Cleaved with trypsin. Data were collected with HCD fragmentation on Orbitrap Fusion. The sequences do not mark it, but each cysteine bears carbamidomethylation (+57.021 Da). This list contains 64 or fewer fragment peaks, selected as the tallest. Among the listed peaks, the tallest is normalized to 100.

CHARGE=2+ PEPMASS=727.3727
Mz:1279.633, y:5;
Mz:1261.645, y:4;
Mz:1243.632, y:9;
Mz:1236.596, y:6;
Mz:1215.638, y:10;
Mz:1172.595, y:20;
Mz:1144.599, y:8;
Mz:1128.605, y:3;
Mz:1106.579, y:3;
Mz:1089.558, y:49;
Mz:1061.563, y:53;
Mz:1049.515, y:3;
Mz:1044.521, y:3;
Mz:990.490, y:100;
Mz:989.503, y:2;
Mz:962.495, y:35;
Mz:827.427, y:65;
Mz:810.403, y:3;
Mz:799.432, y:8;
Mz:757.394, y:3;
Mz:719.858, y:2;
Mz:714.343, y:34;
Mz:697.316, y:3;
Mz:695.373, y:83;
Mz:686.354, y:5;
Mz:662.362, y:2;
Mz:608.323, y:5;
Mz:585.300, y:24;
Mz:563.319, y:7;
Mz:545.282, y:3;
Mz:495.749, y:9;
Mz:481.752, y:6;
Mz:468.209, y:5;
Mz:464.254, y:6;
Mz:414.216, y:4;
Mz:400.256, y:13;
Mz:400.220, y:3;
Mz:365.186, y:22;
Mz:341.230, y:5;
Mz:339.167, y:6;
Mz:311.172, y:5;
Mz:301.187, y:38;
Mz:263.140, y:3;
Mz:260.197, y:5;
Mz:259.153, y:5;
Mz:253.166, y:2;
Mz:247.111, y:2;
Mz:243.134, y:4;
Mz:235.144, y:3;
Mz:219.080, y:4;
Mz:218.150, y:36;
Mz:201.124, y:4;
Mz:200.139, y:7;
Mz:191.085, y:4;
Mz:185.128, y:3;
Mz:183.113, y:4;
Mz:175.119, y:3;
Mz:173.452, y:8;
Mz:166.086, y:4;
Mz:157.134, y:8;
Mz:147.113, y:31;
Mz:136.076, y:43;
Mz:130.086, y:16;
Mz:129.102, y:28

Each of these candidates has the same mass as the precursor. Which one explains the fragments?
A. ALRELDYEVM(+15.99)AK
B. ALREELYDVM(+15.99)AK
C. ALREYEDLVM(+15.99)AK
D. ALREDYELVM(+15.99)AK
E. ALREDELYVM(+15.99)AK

Answer: E
The matched b and y ions number 11 for A, 11 for B, 11 for C, 12 for D and 15 for E.

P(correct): 99%
Peak assignments: b(8) (990.490); parent-CH4SO(2+) (695.373); b(7) (827.427); a(9) (1061.563); b(9) (1089.558); imm Y (136.076); y(3)-CH4SO (301.187); y(2) (218.150); a(8) (962.495); b(6) (714.343); y(1) (147.113); y(1)-H2O (129.102); b(5) (585.300); y(3) (365.186); b(10)-CH4SO (1172.595); y(1)-NH3 (130.086); y(4)-CH4SO (400.256); b(11)-CH4SO (1243.632); b(8)(2+) (495.749); a(7) (799.432); a(2) (157.134); y(2)-H2O (200.139); y(5)-CH4SO (563.319); b(10) (1236.596); y(4) (464.254); b(3) (341.230); int M(+15.99)A-CO (191.085); b(7)(2+) (414.216); int M(+15.99)A (219.080); int EL (243.134); y(2)-NH3 (201.124); b(2) (185.128); b(6)-NH3 (697.316); y(9)-CH4SO (1049.515); b(7)-NH3 (810.403); int YV (263.140); int YV-CO (235.144); b(9)(2+) (545.282); int VM(+15.99) (247.111)